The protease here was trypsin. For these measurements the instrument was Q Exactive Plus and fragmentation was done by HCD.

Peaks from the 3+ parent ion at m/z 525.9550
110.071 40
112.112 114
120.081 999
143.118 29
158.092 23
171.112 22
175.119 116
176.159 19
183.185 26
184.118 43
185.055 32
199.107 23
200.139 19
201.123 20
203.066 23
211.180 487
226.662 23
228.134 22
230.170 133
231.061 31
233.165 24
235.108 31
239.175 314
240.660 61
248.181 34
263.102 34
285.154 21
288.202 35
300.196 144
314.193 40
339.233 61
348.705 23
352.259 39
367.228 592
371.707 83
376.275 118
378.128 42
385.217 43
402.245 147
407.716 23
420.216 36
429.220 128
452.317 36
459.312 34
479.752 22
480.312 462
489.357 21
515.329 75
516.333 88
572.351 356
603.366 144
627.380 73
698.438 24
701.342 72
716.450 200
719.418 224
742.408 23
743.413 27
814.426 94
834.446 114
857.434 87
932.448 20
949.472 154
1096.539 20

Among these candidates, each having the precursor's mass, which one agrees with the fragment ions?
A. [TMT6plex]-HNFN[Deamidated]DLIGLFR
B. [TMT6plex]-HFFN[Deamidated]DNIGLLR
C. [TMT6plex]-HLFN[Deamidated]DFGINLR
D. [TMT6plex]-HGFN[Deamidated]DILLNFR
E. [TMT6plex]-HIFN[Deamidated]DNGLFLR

(C)
Ion types: b and y; matched: 3 for A, 4 for B, 19 for C, 3 for D and 16 for E.

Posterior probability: 99%
Identified fragments: 110.071 [imm H], 120.081 [imm F], 143.118 [GI-CO internal], 158.092 [y1-NH3], 171.112 [GI internal], 175.119 [y1], 184.118 [b1^2], 200.139 [IN-CO internal], 203.066 [N[Deamidated]D-CO internal], 228.134 [IN internal], 230.170 [tag ion], 231.061 [N[Deamidated]D internal], 235.108 [FN[Deamidated]-CO internal], 240.660 [b2^2], 263.102 [FN[Deamidated] internal], 285.154 [GIN internal], 288.202 [y2], 314.193 [b3^2], 339.233 [a1], 367.228 [b1], 371.707 [b4^2], 378.128 [FN[Deamidated]D internal], 385.217 [y3-NH3], 402.245 [y3], 420.216 [b5-H2O^2], 429.220 [b5^2], 452.317 [a2], 480.312 [b2], 515.329 [y4], 572.351 [y5], 627.380 [b3], 719.418 [y6], 742.408 [b4], 834.446 [y7], 857.434 [b5], 932.448 [y8-NH3], 949.472 [y8], 1096.539 [y9]